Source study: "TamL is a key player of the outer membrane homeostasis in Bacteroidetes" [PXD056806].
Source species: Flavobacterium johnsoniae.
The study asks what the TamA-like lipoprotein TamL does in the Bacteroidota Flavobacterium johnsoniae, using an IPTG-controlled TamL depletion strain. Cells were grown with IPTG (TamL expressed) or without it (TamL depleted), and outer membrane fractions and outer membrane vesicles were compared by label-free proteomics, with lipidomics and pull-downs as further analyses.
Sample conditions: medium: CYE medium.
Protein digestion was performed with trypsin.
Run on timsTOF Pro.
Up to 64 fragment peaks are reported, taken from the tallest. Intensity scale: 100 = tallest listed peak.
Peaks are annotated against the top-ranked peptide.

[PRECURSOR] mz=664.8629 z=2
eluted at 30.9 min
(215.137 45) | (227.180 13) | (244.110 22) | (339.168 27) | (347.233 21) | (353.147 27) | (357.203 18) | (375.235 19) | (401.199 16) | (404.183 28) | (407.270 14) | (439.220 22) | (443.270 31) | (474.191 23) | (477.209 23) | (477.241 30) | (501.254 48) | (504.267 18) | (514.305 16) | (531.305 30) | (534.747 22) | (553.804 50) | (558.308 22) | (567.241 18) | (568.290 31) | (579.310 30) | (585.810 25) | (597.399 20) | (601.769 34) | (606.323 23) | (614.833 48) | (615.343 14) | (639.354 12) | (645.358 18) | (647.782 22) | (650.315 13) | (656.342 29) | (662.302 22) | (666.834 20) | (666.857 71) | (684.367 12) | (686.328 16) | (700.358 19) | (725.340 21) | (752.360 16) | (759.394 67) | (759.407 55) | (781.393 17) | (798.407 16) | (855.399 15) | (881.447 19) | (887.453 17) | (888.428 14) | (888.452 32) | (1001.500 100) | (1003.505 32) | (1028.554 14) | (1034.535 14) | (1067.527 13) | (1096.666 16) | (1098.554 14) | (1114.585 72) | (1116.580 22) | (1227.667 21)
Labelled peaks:
347.233,y_3+
531.305,y_5+
645.358,y_6+
759.394,y_7+
887.453,y_8+
1001.500,y_9+
501.254,y_9++
1114.585,y_10+
1227.667,y_11+
215.137,b_2+
684.367,b_6+
798.407,b_7+
781.393,b_7-NH3+
656.342,p-NH3++
Putative peptide: TLINQNNPSLSK, very strong, 99%
Formula: C56H97N17O20; Bonds covered: 8 of 11; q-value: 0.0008; From protein: Outer membrane protein beta-barrel domain-containing protein (Fjoh_2719, A5FGC5); Position in protein: 131-142; Protein's organism: Flavobacterium johnsoniae